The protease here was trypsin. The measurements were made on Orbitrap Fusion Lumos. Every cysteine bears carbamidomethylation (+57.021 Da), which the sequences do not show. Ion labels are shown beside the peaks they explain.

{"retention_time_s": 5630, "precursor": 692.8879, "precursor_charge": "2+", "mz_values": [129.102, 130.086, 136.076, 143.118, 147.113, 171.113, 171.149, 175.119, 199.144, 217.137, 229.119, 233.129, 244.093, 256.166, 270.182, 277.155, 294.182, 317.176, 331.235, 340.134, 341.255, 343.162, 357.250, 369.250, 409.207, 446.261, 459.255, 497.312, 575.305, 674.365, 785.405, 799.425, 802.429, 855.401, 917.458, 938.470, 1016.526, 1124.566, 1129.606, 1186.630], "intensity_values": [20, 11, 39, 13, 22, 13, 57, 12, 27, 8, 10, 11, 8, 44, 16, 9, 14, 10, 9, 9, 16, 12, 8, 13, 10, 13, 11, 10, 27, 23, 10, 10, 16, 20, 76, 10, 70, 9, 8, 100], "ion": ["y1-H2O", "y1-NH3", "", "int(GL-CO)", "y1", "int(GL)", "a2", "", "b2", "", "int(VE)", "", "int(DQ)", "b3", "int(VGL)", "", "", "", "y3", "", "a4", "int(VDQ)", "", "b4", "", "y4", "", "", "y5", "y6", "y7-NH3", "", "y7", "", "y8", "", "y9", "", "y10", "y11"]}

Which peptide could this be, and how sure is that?
1. VVGLVDQVEDALK (prob. 0.99)